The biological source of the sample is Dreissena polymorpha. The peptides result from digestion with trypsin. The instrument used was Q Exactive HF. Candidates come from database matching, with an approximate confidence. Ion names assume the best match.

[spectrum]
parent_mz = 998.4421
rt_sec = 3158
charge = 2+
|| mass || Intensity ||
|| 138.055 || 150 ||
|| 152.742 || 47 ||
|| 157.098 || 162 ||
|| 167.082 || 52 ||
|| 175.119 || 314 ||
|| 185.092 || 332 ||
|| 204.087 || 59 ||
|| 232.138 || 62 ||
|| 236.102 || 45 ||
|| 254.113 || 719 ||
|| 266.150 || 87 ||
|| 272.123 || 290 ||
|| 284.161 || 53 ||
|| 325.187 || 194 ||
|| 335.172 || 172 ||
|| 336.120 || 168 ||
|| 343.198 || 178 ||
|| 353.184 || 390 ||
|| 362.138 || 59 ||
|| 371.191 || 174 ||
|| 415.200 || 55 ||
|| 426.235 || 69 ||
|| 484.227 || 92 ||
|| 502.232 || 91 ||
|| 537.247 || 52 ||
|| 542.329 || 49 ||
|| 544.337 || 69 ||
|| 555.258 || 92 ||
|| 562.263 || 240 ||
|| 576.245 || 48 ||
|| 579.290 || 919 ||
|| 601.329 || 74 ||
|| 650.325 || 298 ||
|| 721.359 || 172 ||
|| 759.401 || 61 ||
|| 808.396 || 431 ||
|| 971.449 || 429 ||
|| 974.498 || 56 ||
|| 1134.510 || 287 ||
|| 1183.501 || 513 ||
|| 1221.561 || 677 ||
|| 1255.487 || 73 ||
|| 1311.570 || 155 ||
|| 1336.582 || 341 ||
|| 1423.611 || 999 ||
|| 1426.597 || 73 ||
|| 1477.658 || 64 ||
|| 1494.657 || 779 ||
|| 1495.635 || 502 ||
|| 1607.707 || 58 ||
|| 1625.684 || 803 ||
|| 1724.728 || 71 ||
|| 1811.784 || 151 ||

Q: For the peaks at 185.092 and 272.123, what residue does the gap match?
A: The difference is 87.031, which corresponds to serine (S), residue mass 87.032.

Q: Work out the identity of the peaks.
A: 175.119 y1 +R | 579.290 y5 | 650.325 y6 +A | 721.359 y7 +A | 808.396 y8 +S | 971.449 y9 +Y | 1134.510 y10 +Y | 1221.561 y11 +S | 1336.582 y12 +D | 1423.611 y13 +S | 1494.657 y14 +A | 1625.684 y15 +M | 1811.784 y17 +SV | 185.092 b2 +SP | 272.123 b3 +S | 371.191 b4 +V | 502.232 b5 +M | 562.263 y5-NH3 | 167.082 b2-H2O | 254.113 b3-H2O | 353.184 b4-H2O | 484.227 b5-H2O | 555.258 b6-H2O | 157.098 a2 | 343.198 a4 | 266.150 internal PSV-H2O | 284.161 internal PSV | 415.200 internal PSVM

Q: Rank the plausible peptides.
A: SPSVMASDSYYSAAPGSYR - very high, 99%
Likely co-fragmented peptide: GYDAYDGAPYC(+57.02)DVTSEGR/2 at m/z 998.41, with 232.138 y2 | 336.120 b3 | 1183.501 y10 | 1311.570 y12 | 1426.597 y13